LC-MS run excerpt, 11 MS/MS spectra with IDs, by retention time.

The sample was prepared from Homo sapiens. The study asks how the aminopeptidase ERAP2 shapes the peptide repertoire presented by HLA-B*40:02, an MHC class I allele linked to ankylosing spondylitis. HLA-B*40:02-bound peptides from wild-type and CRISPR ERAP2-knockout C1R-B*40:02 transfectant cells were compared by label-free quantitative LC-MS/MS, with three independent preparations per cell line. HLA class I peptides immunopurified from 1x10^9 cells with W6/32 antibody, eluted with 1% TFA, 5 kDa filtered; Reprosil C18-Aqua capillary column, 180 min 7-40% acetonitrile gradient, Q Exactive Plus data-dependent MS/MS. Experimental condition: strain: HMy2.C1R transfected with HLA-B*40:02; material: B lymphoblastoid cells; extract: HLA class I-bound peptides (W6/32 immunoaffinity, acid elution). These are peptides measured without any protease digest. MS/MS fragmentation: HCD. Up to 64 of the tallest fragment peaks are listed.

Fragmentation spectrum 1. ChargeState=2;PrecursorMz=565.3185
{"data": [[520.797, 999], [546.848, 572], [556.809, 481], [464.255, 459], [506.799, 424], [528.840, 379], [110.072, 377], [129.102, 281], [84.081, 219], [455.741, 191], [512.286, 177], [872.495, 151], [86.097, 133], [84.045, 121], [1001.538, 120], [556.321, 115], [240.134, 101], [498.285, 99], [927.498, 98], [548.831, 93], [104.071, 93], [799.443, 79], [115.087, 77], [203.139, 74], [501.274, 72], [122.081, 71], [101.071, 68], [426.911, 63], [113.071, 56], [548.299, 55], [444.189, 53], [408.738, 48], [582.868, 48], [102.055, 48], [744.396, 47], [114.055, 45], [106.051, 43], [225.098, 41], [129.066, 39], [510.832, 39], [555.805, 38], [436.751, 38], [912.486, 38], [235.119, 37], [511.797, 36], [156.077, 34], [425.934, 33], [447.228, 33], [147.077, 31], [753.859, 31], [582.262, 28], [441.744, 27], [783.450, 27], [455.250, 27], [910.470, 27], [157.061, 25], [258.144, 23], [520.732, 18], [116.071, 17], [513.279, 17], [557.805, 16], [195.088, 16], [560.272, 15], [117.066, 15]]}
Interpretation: KEKRQEQIA
Confidence in the match: confident
Intensity explained: 51%
Protein: Small ribosomal subunit protein eS6 (RPS6, P62753)
Precursor neutral mass: 1128.622 Da
Residues the ladder does not order: R4-E6
What each peak is:
ion	m/z
imm(E-H2O)	84.045
imm(K-NH3)	84.081
imm(L/I)	86.097
imm(Q)	101.071
imm(E)	102.055
y(2)	203.139
b(2)-H2O	240.134
b(2)	258.144
y(7)²⁺	436.751
b(7)-H2O²⁺	455.250
b(7)-NH3²⁺	455.741
b(7)²⁺	464.255
y(8)²⁺	501.274
b(8)-NH3²⁺	512.286
b(8)²⁺	520.797
prec-NH3²⁺	556.809
y(6)	744.396
b(6)	799.443
y(7)	872.495
b(7)-NH3	910.470
b(7)	927.498
y(8)	1001.538

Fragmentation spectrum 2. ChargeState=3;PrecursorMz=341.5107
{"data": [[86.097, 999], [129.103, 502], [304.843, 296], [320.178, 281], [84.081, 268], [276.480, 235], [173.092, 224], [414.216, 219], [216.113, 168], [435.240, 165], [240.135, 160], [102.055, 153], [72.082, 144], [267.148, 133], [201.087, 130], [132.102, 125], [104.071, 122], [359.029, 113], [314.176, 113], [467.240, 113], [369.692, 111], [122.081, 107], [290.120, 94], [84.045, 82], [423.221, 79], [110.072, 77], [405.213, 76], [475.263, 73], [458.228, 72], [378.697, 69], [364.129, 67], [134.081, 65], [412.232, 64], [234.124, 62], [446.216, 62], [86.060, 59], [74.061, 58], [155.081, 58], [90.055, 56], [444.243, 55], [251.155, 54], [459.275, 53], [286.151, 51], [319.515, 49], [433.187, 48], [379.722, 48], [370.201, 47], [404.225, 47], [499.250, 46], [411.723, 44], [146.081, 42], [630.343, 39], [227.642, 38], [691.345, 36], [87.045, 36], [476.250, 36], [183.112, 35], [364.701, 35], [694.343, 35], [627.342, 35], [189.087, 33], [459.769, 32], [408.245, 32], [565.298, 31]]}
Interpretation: AEKEGKTM(ox)L
Confidence in the match: confident
Intensity explained: 40%
Protein: Zinc finger protein 654 (ZNF654, Q8IZM8)
Precursor neutral mass: 1021.510 Da
Residues the ladder does not order: G5-M8
What each peak is:
ion	m/z
imm(T)	74.061
imm(E-H2O)	84.045
imm(K-NH3)	84.081
imm(L/I)	86.097
imm(E)	102.055
y(1)	132.102
a(2)	173.092
b(2)	201.087
prec-CH4SO³⁺	320.178
y(7)-CH4SO²⁺	379.722
y(7)²⁺	411.723
y(8)-CH4SO²⁺	444.243
b(8)²⁺	446.216
b(4)	458.228
y(8)-H2O²⁺	467.240
y(8)²⁺	476.250
y(5)	565.298
y(6)-CH4SO	630.343
y(6)	694.343

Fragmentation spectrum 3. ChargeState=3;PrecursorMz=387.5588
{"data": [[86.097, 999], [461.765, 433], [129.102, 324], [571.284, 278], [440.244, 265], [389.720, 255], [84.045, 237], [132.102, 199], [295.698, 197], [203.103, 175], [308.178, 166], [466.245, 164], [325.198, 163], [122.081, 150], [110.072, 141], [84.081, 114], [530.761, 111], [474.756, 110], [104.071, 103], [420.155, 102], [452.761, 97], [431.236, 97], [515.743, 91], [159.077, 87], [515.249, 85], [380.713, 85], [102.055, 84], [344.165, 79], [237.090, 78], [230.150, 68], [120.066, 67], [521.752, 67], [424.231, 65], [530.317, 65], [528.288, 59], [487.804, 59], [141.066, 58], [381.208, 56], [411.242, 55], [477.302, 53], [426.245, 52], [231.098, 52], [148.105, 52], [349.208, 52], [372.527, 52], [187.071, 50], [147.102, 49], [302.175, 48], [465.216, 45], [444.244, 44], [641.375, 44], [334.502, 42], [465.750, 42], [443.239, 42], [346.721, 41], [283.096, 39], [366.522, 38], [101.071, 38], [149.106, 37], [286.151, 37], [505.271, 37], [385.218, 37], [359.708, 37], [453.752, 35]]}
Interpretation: GEIRDLKTKT
Confidence in the match: confident
Intensity explained: 34%
Protein: M-phase phosphoprotein 8 (MPHOSPH8, Q99549)
Precursor neutral mass: 1159.655 Da
Residues the ladder does not order: G1-E2, I3-D5, T8-K9
What each peak is:
ion	m/z
imm(E-H2O)	84.045
imm(K-NH3)	84.081
imm(L/I)	86.097
y(1)-H2O	102.055
y(1)	120.066
a(2)	159.077
b(2)	187.071
y(2)-H2O	230.150
b(5)²⁺	286.151
y(5)²⁺	295.698
y(3)	349.208
internal IRD	385.218
y(4)	477.302
y(8)²⁺	487.804
b(5)	571.284

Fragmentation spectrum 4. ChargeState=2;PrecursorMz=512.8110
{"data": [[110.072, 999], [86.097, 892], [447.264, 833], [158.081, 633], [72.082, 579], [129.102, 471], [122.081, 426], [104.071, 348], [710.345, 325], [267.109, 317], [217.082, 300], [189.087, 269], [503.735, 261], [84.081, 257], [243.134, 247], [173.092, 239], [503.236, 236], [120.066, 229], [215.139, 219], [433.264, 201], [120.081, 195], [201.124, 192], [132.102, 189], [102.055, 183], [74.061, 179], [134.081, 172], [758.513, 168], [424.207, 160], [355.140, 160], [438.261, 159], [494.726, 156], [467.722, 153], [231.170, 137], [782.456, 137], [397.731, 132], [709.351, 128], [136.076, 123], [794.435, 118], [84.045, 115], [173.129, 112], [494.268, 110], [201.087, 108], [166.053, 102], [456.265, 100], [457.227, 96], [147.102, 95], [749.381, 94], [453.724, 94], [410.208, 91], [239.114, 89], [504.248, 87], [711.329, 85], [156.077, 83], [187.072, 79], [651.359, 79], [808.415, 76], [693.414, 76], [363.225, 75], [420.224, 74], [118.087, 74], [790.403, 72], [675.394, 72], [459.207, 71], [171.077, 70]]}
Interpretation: HEKGKITVL
Confidence in the match: fairly confident
Intensity explained: 40%
Protein: E3 ubiquitin-protein ligase UBR4 (UBR4, Q5T4S7)
Precursor neutral mass: 1023.607 Da
Residues the ladder does not order: H1-E2, K3-I6
What each peak is:
ion	m/z
imm(V)	72.082
imm(T)	74.061
imm(E-H2O)	84.045
imm(K-NH3)	84.081
imm(L/I)	86.097
imm(E)	102.055
imm(H)	110.072
y(1)	132.102
y(2)	231.170
a(2)	239.114
b(2)	267.109
b(7)²⁺	397.731
b(8)-H2O²⁺	438.261
b(8)²⁺	447.264
b(6)-H2O	675.394
b(6)	693.414
y(7)	758.513

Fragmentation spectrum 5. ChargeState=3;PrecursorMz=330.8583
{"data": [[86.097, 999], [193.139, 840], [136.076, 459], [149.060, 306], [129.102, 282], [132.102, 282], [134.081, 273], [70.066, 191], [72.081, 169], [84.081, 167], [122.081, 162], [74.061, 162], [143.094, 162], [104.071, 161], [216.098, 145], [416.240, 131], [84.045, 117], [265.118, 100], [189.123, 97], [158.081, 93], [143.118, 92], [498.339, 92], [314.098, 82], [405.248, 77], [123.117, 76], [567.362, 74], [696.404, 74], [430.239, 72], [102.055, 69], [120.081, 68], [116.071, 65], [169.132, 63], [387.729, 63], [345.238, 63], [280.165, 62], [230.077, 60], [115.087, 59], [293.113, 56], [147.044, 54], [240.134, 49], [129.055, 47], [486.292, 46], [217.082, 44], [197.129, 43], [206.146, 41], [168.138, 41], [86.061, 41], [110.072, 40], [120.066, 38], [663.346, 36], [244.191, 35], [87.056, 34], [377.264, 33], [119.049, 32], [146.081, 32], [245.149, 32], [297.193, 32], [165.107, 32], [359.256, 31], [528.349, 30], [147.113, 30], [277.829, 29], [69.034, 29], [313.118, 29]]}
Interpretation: YEKGKPVGL
Confidence in the match: fairly confident
Intensity explained: 38%
Protein: SURP and G-patch domain-containing protein 1 (SUGP1, Q8IWZ8)
Precursor neutral mass: 989.553 Da
Residues the ladder does not order: Y1-E2, K3-V7
What each peak is:
ion	m/z
imm(P)	70.066
imm(V)	72.081
imm(E-H2O)	84.045
imm(K-NH3)	84.081
imm(L/I)	86.097
imm(E)	102.055
y(1)	132.102
imm(Y)	136.076
y(2)	189.123
a(2)	265.118
b(2)	293.113
y(8)-H2O²⁺	405.248
b(8)²⁺	430.239

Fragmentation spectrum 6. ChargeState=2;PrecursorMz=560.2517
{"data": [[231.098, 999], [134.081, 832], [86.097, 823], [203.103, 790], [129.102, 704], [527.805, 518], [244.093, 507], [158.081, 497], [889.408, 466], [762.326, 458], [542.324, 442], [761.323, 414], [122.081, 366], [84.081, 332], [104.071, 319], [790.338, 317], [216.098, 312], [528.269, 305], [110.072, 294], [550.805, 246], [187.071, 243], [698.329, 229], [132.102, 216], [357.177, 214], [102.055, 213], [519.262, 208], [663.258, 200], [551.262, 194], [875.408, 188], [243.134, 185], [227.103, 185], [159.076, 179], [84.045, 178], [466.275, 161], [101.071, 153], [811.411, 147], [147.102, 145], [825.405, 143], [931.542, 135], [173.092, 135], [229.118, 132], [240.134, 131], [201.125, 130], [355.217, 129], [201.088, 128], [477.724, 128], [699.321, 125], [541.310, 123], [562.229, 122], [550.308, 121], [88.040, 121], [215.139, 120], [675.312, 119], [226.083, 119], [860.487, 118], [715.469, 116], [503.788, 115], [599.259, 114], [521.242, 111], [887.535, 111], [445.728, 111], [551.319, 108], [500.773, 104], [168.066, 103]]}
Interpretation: TEVDIM(ox)SHAT
Confidence in the match: fairly confident
Intensity explained: 29%
Protein: Bifunctional phosphoribosylaminoimidazole carboxylase/phosphoribosylaminoimidazole succinocarboxamide synthetase (PAICS, P22234)
Precursor neutral mass: 1118.489 Da
Residues the ladder does not order: T1-E2, M6-T10
What each peak is:
ion	m/z
imm(E-H2O)	84.045
imm(L/I)	86.097
imm(D)	88.040
y(1)-H2O	102.055
imm(H)	110.072
y(2)-H2O	173.092
a(2)	203.103
b(2)	231.098
y(5)	562.229
y(6)	675.312
y(7)	790.338
y(8)-CH4SO	825.405
y(8)	889.408

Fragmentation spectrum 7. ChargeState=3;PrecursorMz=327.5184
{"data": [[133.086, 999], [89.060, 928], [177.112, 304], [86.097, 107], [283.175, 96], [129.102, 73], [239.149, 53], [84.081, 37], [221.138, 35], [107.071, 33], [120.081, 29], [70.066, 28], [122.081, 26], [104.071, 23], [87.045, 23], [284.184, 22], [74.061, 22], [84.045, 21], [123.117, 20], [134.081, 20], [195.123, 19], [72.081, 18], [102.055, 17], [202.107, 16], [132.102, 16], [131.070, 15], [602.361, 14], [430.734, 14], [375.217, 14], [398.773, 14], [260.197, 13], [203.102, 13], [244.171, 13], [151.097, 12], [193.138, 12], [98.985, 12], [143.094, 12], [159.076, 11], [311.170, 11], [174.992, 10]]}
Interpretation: SEKAASFKL
Confidence in the match: fairly confident
Intensity explained: 11%
Protein: Disintegrin and metalloproteinase domain-containing protein 17 (ADAM17, P78536)
Precursor neutral mass: 979.533 Da
Residues the ladder does not order: S1-A4, A5-F7
What each peak is:
ion	m/z
imm(E-H2O)	84.045
imm(K-NH3)	84.081
imm(L/I)	86.097
imm(E)	102.055
imm(F)	120.081
y(1)	132.102
y(2)	260.197
y(5)²⁺	283.175

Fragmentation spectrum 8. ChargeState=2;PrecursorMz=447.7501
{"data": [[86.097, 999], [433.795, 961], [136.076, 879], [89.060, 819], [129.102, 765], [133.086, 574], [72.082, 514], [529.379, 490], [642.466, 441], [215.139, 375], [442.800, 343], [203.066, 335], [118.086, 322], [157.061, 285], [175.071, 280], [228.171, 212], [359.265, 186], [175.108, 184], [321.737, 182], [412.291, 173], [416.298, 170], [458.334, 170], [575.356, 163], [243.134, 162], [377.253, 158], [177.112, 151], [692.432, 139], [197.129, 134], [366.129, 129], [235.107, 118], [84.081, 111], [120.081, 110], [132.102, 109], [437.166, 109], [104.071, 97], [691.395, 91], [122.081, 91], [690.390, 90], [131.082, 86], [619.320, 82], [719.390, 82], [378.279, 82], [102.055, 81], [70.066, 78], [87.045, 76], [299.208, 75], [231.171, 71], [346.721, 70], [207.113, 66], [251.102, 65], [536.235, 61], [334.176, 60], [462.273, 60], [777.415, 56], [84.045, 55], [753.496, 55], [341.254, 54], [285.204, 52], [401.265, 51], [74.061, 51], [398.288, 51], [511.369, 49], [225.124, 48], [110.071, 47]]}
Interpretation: SDYAVKIV
Confidence in the match: confident
Intensity explained: 37%
Protein: Protein arginine N-methyltransferase 1 (PRMT1, Q99873)
Precursor neutral mass: 893.486 Da
Residues the ladder does not order: S1-D2
What each peak is:
ion	m/z
imm(V)	72.082
imm(K-NH3)	84.081
imm(L/I)	86.097
y(1)	118.086
imm(Y)	136.076
a(2)	175.071
b(2)	203.066
y(2)	231.171
internal AVK	299.208
internal YAV	334.176
y(3)-H2O	341.254
y(6)²⁺	346.721
y(3)	359.265
b(3)	366.129
internal AVKI	412.291
b(4)	437.166
y(4)	458.334
internal YAVK	462.273
b(5)	536.235
y(6)	692.432
b(7)	777.415

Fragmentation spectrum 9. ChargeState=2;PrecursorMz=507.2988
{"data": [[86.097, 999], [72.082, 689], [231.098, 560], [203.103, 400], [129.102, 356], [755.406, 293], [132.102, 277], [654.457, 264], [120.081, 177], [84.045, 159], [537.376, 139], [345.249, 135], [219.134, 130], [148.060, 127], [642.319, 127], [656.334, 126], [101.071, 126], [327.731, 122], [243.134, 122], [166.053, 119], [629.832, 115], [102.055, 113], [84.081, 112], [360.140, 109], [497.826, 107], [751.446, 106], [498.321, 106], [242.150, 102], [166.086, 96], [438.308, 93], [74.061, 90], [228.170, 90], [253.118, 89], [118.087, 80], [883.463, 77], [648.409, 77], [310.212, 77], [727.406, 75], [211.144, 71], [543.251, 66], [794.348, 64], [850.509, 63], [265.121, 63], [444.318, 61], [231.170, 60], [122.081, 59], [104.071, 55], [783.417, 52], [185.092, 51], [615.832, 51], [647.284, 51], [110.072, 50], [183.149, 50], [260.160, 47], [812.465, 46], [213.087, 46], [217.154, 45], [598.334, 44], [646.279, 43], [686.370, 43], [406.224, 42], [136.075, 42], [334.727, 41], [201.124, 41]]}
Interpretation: TEEPIVKVV
Confidence in the match: confident
Intensity explained: 53%
Protein: Cullin-3 (CUL3, Q13618)
Precursor neutral mass: 1012.583 Da
Residues the ladder does not order: T1-E2, P4-I5
What each peak is:
ion	m/z
imm(V)	72.082
a(1)	74.061
imm(E-H2O)	84.045
imm(K-NH3)	84.081
imm(L/I)	86.097
imm(E)	102.055
y(1)	118.087
internal PI-CO	183.149
a(2)	203.103
internal PI	211.144
b(2)-H2O	213.087
y(2)	217.154
internal VK	228.170
b(2)	231.098
internal PIV	310.212
y(6)²⁺	327.731
y(3)	345.249
b(3)	360.140
internal PIVK	438.308
y(4)	444.318
internal PIVKV	537.376
y(6)	654.457

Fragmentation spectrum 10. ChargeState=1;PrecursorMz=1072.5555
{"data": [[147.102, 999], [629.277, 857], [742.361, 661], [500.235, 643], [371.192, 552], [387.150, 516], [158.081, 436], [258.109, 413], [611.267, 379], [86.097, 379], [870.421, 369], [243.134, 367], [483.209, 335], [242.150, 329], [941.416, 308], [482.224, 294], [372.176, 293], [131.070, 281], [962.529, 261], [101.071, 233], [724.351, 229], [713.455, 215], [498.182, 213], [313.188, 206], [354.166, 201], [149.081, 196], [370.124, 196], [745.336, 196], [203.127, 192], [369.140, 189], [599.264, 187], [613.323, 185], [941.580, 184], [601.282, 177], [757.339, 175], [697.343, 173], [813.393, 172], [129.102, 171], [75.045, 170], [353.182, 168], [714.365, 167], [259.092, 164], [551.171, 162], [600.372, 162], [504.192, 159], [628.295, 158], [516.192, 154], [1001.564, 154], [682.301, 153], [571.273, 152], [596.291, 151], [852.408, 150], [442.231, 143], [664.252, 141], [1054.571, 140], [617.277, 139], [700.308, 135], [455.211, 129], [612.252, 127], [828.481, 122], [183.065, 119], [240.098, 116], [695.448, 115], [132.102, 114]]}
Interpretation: LEQEELQAL
Confidence in the match: confident
Intensity explained: 49%
Protein: Cell cycle progression protein 1 (CCPG1, Q9ULG6)
Precursor neutral mass: 1071.548 Da
Residues the ladder does not order: L1-E2
What each peak is:
ion	m/z
imm(L/I)	86.097
imm(Q)	101.071
y(1)	132.102
b(2)	243.134
y(3)-H2O	313.188
internal EEL-H2O	354.166
internal EQE-H2O	369.140
b(3)	371.192
internal EEL	372.176
internal EQE	387.150
internal ELQA	442.231
b(4)-H2O	482.224
b(4)-NH3	483.209
b(4)	500.235
internal EQEE	516.192
a(5)	601.282
b(5)-H2O	611.267
b(5)-NH3	612.252
b(5)	629.277
a(6)	714.365
b(6)-H2O	724.351
b(6)	742.361
y(7)-NH3	813.393
b(7)-H2O	852.408
b(7)	870.421

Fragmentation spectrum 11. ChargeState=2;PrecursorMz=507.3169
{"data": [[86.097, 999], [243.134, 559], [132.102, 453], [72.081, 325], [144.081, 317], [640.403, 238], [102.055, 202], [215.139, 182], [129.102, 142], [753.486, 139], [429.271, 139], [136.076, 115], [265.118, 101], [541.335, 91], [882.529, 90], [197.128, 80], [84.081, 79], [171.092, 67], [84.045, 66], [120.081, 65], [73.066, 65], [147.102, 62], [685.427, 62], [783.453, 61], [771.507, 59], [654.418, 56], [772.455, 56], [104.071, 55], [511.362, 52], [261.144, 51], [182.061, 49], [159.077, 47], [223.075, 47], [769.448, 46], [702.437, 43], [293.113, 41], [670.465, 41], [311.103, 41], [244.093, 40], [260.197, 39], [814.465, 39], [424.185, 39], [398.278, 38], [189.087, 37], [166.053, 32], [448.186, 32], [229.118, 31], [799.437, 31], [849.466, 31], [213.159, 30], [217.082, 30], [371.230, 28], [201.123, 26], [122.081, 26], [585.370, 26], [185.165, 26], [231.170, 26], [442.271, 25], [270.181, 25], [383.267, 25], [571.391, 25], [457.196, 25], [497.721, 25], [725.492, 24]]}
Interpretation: LEKAVVLEL
Confidence in the match: confident
Intensity explained: 60%
Precursor neutral mass: 1012.619 Da
Residues the ladder does not order: L1-E2
What each peak is:
ion	m/z
imm(V)	72.081
imm(E-H2O)	84.045
imm(K-NH3)	84.081
imm(L/I)	86.097
imm(E)	102.055
y(1)	132.102
internal VL-CO	185.165
internal VL	213.159
a(2)	215.139
b(2)	243.134
y(2)	261.144
internal AVV	270.181
b(3)	371.230
internal AVVL	383.267
internal KAVV	398.278
b(4)	442.271
b(5)	541.335
b(6)	640.403
a(7)	725.492
b(7)	753.486
b(8)	882.529